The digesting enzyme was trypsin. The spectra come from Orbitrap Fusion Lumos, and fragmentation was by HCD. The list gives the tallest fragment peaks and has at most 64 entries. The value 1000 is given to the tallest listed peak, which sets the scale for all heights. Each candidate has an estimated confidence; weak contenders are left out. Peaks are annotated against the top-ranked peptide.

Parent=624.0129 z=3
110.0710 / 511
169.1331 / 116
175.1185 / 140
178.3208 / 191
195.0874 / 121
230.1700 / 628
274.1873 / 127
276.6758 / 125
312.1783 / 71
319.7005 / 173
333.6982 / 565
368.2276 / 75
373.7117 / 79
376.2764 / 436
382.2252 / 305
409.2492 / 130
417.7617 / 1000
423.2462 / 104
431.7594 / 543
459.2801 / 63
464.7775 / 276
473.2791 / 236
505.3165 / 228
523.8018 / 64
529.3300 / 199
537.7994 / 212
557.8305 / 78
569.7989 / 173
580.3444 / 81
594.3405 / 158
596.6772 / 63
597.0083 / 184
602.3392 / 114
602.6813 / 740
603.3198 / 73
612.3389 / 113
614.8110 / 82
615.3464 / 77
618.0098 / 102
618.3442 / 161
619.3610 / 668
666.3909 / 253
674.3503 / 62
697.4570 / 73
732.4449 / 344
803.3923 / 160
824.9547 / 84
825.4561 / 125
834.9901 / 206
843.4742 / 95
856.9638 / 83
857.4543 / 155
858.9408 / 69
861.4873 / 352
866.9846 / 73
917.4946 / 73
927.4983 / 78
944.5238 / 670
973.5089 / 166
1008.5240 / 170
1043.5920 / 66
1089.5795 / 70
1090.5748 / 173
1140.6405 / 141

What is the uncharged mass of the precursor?
1869.017 Da, where the mass equals 3 times (m/z − 1.00728).

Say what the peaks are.
imm. H (110.07); b2 (195.09); intact tag (230.17); b3^2 (276.68); b4^2 (333.70); b5-17^2 (373.71); y1 (376.28); b5^2 (382.23); b6-17^2 (423.25); b6^2 (431.76); y2 (505.32); int(GK[TMT6plex]N) (529.33); b8^2 (569.80); y3-17 (602.34); precursor-64^3 (602.68); precursor-18^3 (618.01); precursor-17^3 (618.34); y3 (619.36); b4 (666.39); b10-18^2 (674.35); y4 (732.44); y11-64^2 (834.99); y5-18 (843.47); y5 (861.49); y11^2 (866.98); y6-64 (944.52); y6 (1008.52); y7-64 (1043.59); y7-18 (1089.58); y7-17 (1090.57); y8-64 (1140.64)

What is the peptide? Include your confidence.
HGK[TMT6plex]NPVM[Oxidation]ELNEK[TMT6plex]
Confidence in the match: secure, 99%

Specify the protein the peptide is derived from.
Interleukin enhancer-binding factor 3 (ILF3, Q12906), residues 524 to 535.

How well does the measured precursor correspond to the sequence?
The theoretical m/z is 624.0134, which gives an error of -0.8 ppm.

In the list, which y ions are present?
y1, y2, y3, y4, y5, y6 and y11.

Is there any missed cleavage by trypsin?
Missed cleavages: 1; C-terminal to K3.